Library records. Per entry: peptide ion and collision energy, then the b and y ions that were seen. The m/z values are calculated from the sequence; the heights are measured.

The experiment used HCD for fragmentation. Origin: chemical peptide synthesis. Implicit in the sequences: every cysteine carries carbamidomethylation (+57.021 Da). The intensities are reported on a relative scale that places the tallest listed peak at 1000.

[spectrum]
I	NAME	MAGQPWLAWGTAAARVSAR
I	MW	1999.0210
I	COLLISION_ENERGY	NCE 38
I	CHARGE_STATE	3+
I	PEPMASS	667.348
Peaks
175.119 | 220 = y1
203.085 | 400 = b2
260.106 | 110 = b3
388.165 | 50 = b4
432.257 | 10 = y4
480.273 | 110 = y10²⁺
573.312 | 220 = y11²⁺
608.831 | 360 = y12²⁺
665.373 | 350 = y13²⁺
758.413 | 200 = y14²⁺
806.939 | 1000 = y15²⁺
899.479 | 150 = y17²⁺
934.998 | 50 = y18²⁺
959.538 | 60 = y10
1145.617 | 40 = y11
1216.655 | 40 = y12

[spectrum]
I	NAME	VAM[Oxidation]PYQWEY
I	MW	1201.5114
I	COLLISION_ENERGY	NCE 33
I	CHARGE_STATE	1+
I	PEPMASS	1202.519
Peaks
171.113 | 170 = b2
318.148 | 1000 = b3
415.201 | 120 = b4
497.203 | 120 = y3
578.264 | 250 = b5
625.262 | 160 = y4
706.323 | 270 = b6
885.378 | 570 = y6
892.402 | 170 = b7
1021.445 | 90 = b8
1032.413 | 80 = y7

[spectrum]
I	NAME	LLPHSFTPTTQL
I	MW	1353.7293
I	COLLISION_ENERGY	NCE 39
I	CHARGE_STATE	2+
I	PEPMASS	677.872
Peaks
132.102 | 1000 = y1
227.175 | 903 = b2
260.160 | 871 = y2
324.228 | 129 = b3
348.197 | 258 = b6²⁺
361.208 | 355 = y3
447.248 | 65 = b8²⁺
461.287 | 581 = b4
548.319 | 452 = b5
559.309 | 387 = y5
660.356 | 65 = y6
695.388 | 355 = b6
796.435 | 968 = b7
893.488 | 65 = b8
994.536 | 97 = b9

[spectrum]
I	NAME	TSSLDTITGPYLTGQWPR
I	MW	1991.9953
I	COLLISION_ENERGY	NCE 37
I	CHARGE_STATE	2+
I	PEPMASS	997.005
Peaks
175.119 | 70 = y1
189.087 | 80 = b2
272.172 | 230 = y2
276.119 | 80 = b3
389.203 | 30 = b4
458.251 | 100 = y3
559.293 | 20 = y9²⁺
586.310 | 40 = y4
605.278 | 40 = b6
643.331 | 150 = y5
718.362 | 20 = b7
744.379 | 180 = y6
745.394 | 40 = y13²⁺
857.463 | 90 = y7
1020.526 | 30 = y8
1117.579 | 450 = y9
1174.600 | 710 = y10
1275.648 | 1000 = y11
1388.732 | 200 = y12
1489.780 | 140 = y13
1604.807 | 90 = y14

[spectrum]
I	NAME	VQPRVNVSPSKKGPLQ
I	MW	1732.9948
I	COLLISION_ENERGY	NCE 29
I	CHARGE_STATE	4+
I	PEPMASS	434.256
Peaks
147.076 | 210 = y1
228.134 | 120 = b2
260.160 | 10 = y2
414.235 | 10 = y4
427.758 | 140 = y8²⁺
471.274 | 40 = y9²⁺
502.963 | 1000 = y14³⁺
542.330 | 40 = y5
545.649 | 120 = y15³⁺
670.425 | 30 = y6
694.399 | 20 = b6
757.457 | 40 = y7
854.509 | 130 = y8
941.541 | 10 = y9

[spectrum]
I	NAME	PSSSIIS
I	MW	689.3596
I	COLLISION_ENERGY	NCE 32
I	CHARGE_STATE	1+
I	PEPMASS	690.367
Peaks
185.092 | 244 = b2
219.134 | 85 = y2
272.124 | 342 = b3
332.218 | 12 = y3
359.156 | 1000 = b4
472.240 | 902 = b5
506.282 | 24 = y5
585.324 | 268 = b6

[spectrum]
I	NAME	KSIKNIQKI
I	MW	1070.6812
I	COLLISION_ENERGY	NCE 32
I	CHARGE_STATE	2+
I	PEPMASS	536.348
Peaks
216.134 | 113 = b2
260.197 | 774 = y2
329.218 | 132 = b3
372.242 | 57 = y6²⁺
388.255 | 76 = y3
406.753 | 57 = b7²⁺
428.784 | 94 = y7²⁺
457.313 | 170 = b4
470.801 | 699 = b8²⁺
472.300 | 132 = y8²⁺
501.340 | 57 = y4
571.356 | 57 = b5
615.382 | 151 = y5
684.440 | 283 = b6
743.477 | 283 = y6
812.499 | 1000 = b7
856.561 | 208 = y7
943.594 | 566 = y8

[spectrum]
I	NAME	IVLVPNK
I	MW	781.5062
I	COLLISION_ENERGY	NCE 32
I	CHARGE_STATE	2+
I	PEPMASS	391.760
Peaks
147.113 | 120 = y1
213.160 | 220 = b2
261.156 | 130 = y2
326.244 | 10 = b3
358.208 | 1000 = y3
457.277 | 90 = y4
570.361 | 90 = y5
669.429 | 50 = y6

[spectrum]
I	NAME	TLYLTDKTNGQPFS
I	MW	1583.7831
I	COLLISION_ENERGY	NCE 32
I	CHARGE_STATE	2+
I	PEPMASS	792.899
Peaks
215.139 | 720 = b2
253.118 | 370 = y2
350.171 | 1000 = y3
378.202 | 400 = b3
491.286 | 50 = b4
878.437 | 50 = y8
936.504 | 80 = b8
993.464 | 100 = y9
1050.547 | 40 = b9
1094.511 | 160 = y10
1107.568 | 40 = b10
1207.595 | 100 = y11
1235.627 | 170 = b11
1370.659 | 70 = y12

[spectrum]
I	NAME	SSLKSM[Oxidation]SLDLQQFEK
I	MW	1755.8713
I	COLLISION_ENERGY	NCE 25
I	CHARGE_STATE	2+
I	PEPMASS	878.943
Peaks
147.113 | 212 = y1
276.155 | 121 = y2
416.250 | 121 = b4
423.224 | 273 = y3
551.282 | 242 = y4
650.318 | 242 = b6
679.341 | 242 = y5
735.369 | 758 = y12²⁺
737.350 | 91 = b7
791.911 | 545 = y13²⁺
792.425 | 667 = y6
805.890 | 121 = b14²⁺
835.427 | 121 = y14²⁺
850.434 | 182 = b8
907.452 | 303 = y7
965.461 | 303 = b9
1020.536 | 182 = y8
1078.545 | 121 = b10
1107.568 | 394 = y9
1206.604 | 121 = b11
1254.604 | 212 = y10
1334.662 | 121 = b12
1341.635 | 1000 = y11
1481.730 | 151 = b13
1610.773 | 121 = b14

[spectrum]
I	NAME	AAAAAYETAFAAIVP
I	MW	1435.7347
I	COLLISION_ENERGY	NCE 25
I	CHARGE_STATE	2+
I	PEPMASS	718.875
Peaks
116.071 | 1000 = y1
143.081 | 50 = b2
214.119 | 130 = b3
215.139 | 440 = y2
285.156 | 220 = b4
356.193 | 160 = b5
519.256 | 80 = b6
648.299 | 60 = b7
749.346 | 50 = b8
820.384 | 150 = b9
967.452 | 300 = b10
1038.489 | 430 = b11
1081.556 | 50 = y10
1109.526 | 890 = b12
1222.610 | 200 = b13
1223.631 | 100 = y12

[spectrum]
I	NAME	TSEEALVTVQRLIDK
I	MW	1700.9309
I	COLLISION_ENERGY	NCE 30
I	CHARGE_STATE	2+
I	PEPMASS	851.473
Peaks
147.113 | 290 = y1
189.087 | 50 = b2
262.140 | 410 = y2
318.130 | 50 = b3
375.224 | 50 = y3
447.172 | 200 = b4
518.209 | 280 = b5
607.822 | 130 = b11²⁺
628.390 | 70 = y11²⁺
631.293 | 340 = b6
644.409 | 140 = y5
692.912 | 70 = y12²⁺
730.362 | 200 = b7
757.433 | 200 = y13²⁺
772.468 | 260 = y6
800.949 | 60 = y14²⁺
831.409 | 50 = b8
871.536 | 240 = y7
972.584 | 1000 = y8
1071.652 | 670 = y9
1184.736 | 440 = y10
1255.773 | 200 = y11
1327.722 | 60 = b12
1440.806 | 140 = b13
1555.833 | 120 = b14